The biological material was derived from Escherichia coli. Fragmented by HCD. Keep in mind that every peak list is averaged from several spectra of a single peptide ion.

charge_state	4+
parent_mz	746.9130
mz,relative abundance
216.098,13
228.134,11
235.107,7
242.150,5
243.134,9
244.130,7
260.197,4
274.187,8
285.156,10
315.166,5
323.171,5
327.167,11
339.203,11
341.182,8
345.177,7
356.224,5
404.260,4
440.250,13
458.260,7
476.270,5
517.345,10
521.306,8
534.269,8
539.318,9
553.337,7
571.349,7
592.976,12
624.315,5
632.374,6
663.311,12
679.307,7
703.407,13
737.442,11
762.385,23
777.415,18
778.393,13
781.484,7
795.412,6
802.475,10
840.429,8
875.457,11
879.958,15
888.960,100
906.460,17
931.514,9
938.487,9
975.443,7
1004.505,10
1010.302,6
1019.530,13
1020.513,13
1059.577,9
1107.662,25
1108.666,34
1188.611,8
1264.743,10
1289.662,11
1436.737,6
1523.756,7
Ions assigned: 404.260 = y3+ +TKR; 517.345 = y4+ +L; 632.374 = y5+ +D; 703.407 = y6+ +A; 802.475 = y7+ +V; 931.514 = y8+ +E; 1059.577 = y9+ +Q; 1188.611 = y10+ +E; 1289.662 = y11+ +T; 1436.737 = y12+ +F; 1523.756 = y13+ +S; 762.385 = y13++; 840.429 = y15++ +GV; 888.960 = y16++ +P; 592.976 = y16+++; 938.487 = y17++ +V; 244.130 = b3+ +SGV; 345.177 = b4+ +T; 458.260 = b5+ +I; 571.349 = b6+ +L; 781.484 = b8+ +PL; 879.958 = y16-H2O++; 327.167 = b4-H2O+; 440.250 = b5-H2O+; 553.337 = b6-H2O+; 216.098 = internal-SQ; 228.134 = internal-QV; 235.107 = internal-SF; 315.166 = internal-SQV; 341.182 = internal-PGVS; 539.318 = internal-PLLSQ
Likeliest peptide: SGVTILPLLSQVPGVSFTEQEVADLTKR
Confidence: almost certain
Next best: none in contention
Mods: none; Formula: C133H222N34O43; Intensity explained: 56%; Protein: Malate dehydrogenase (mdh, P61889); Organism: Escherichia coli